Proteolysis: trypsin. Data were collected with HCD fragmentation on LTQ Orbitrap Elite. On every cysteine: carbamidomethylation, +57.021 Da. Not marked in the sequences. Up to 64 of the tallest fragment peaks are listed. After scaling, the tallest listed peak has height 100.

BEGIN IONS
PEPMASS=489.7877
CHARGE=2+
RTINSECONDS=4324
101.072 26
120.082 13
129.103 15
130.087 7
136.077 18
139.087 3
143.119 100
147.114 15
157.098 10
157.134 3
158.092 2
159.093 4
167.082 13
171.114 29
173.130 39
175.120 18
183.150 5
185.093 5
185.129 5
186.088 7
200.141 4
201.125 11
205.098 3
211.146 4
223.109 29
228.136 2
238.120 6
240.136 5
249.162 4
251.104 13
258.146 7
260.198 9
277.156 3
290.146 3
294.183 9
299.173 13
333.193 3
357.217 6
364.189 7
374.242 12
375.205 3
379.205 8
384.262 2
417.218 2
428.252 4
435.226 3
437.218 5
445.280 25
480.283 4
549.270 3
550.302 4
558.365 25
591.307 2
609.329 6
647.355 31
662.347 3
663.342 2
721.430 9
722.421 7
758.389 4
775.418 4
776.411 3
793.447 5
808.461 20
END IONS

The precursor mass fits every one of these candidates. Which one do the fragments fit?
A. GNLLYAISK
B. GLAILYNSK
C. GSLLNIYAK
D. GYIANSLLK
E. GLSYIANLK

E (GLSYIANLK).

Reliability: 99%
Peak identities: 147.114 y1, 260.198 y2, 374.242 y3, 445.280 y4, 558.365 y5, 721.430 y6, 808.461 y7, 171.114 b2, 258.146 b3, 129.103 y1-H2O, 130.087 y1-NH3, 357.217 y3-NH3, 428.252 y4-NH3, 240.136 b3-H2O, 143.119 a2, 157.134 internal IA-CO, 158.092 internal AN-CO, 185.129 internal IA, 186.088 internal AN, 200.141 internal NL-CO, 223.109 internal SY-CO, 228.136 internal NL, 249.162 internal YI-CO, 251.104 internal SY, 277.156 internal YI, 299.173 internal IAN, 364.189 internal LSY, 435.226 internal SYIA, 136.077 imm(Y)
Apparently also in the isolation window: SLQPLFDR (2+), giving 175.120 y1, 201.125 b2, 290.146 y2, 437.218 y3, 550.302 y4, 647.355 y5, 775.418 y6